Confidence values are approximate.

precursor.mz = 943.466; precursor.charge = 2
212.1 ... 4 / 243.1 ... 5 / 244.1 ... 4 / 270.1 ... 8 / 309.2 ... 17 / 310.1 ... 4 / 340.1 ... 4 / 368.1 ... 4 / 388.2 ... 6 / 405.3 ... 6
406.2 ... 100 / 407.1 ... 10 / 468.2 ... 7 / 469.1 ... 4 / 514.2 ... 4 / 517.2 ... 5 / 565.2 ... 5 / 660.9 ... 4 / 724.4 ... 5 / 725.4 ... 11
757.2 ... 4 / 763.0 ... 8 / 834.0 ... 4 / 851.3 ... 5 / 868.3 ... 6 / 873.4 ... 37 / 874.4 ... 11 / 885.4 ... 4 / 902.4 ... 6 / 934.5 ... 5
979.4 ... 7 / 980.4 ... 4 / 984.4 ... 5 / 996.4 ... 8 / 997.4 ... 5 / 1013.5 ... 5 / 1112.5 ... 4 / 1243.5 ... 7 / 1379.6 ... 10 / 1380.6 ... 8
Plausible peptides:
  LGTNQENQQPNQQPPGK[Label:13C(6)15N(2)] (near certain)
Modified residues: a heavy SILAC label on K17
Share of listed intensity explained: 69%
Cleavages seen: 8 of 16
Organism: Homo sapiens
Residues whose order the peaks leave open: L1-Q5, P10-Q13, G16-K17
Explained peaks: 212.1 = y2; 309.2 = y3; 406.2 = y4; 873.4 = y8; 565.2 = y10^2; 1243.5 = y11; 514.2 = b5; 757.2 = b7; 885.4 = b8; 1013.5 = b9; 388.2 = y4-H2O; 517.2 = y5-NH3; 984.4 = y9-NH3; 1112.5 = y10-NH3; 368.1 = b4-H2O; 868.3 = b8-NH3; 996.4 = b9-NH3; 934.5 = precursor-H2O^2; 407.1 = y4 isotope; 874.4 = y8 isotope; 997.4 = b9-NH3 isotope

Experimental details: Taxon: Homo sapiens. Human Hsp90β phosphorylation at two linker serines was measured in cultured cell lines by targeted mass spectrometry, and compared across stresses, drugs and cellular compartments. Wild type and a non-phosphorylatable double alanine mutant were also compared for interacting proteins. Acquisition instrument: Orbitrap Fusion. Expect fragment mass errors of up to 0.5 m/z.